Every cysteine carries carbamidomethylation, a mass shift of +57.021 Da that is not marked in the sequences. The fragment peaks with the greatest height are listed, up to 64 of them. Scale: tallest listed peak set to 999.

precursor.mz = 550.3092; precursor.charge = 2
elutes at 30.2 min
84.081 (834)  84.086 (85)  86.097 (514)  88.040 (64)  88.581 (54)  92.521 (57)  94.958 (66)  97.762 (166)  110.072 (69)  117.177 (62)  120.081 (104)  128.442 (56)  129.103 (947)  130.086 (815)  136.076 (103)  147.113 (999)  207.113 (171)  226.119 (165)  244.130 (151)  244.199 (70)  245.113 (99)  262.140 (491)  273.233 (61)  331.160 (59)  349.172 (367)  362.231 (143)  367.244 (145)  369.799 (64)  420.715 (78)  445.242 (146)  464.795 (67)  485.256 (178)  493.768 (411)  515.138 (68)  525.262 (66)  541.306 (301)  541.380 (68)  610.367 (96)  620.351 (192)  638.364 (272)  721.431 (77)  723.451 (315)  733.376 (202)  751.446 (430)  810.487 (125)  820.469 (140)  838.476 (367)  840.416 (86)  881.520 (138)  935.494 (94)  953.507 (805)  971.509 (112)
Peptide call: LPRPSSLSDK
Probability: 0.99
Modified residues: none | Molecular formula: C47H82N14O16 | Theoretical neutral mass: 1098.6033 Da | Precursor error: +0.5 ppm | Bond coverage: 7 of 9 | Stretches of unproven order: P4-S6
Interpreted peaks:
147.113	y1
262.140	y2
349.172	y3
733.376	y7
445.242	y8^2+
493.768	y9^2+
367.244	b3
638.364	b6
751.446	b7
838.476	b8
953.507	b9
129.103	y1-18
130.086	y1-17
244.130	y2-18
245.113	y2-17
331.160	y3-18
485.256	y9-17^2+
620.351	b6-18
820.469	b8-18
935.494	b9-18
610.367	a6
723.451	a7
810.487	a8
541.306	precursor-18^2+
84.081	K-17 immonium
86.097	L/I immonium
88.040	D immonium

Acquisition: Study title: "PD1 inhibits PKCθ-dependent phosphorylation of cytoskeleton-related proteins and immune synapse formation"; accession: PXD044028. Species sampled: Homo sapiens. The proteins were cleaved with trypsin.